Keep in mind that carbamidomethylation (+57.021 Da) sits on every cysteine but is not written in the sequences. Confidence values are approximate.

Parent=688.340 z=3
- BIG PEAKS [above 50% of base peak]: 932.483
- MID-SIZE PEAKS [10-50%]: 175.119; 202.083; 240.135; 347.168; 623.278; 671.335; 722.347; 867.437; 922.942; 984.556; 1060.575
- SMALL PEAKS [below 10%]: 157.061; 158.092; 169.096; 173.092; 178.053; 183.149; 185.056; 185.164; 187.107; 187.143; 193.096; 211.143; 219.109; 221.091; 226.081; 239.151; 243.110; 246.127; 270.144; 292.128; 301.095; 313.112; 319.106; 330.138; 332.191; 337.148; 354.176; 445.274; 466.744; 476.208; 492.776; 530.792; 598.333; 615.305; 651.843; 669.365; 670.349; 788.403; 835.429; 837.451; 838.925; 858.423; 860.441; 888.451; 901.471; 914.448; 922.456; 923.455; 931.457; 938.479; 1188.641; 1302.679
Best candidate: SNQGTCINQKPIVFEGDR
Confidence: firm, 99%
Modified residues: only the fixed ones | Theoretical neutral mass: 2061.9902 Da | Bonds covered: 14 of 17 | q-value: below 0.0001 | Source protein: DNA-directed RNA polymerase subunit beta (rpoB, Q0RRT0) | Precursor neutral mass: 2061.998 Da | Residues whose order the peaks leave open: S1-N2, C6-I7, G16-D17
Annotated peaks:
| m/z | ion |
|---|---|
| 932.483 | y8+ |
| 202.083 | b2+ |
| 867.437 | y15++ |
| 175.119 | y1+ |
| 623.278 | y5+ |
| 671.335 | b12++ |
| 722.347 | y6+ |
| 1060.575 | y9+ |
| 922.942 | y16-NH3++ |
| 347.168 | y3+ |
| 243.110 | internal NQ |
| 1302.679 | y11+ |
| 788.403 | y13++ |
| 838.925 | y14++ |
| 185.056 | b2-NH3+ |
| 835.429 | y7+ |
| 183.149 | internal PI-CO |
| 313.112 | b3-NH3+ |
| 476.208 | y4+ |
| 651.843 | y11++ |
| 330.138 | b3+ |
| 466.744 | y8++ |
| 211.143 | internal PI |
| 858.423 | y15-H2O++ |
| 931.457 | y16++ |
| 530.792 | y9++ |
| 1188.641 | y10+ |
| 301.095 | internal GTC-H2O |
| 319.106 | internal GTC |
| 158.092 | y1-NH3+ |
| 922.456 | y16-H2O++ |

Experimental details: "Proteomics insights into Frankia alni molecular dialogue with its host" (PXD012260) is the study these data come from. Sample species: Frankia alni ACN14a. Experimental condition: strain: ACN14a. The digestion used trypsin. The instrument used was Q Exactive.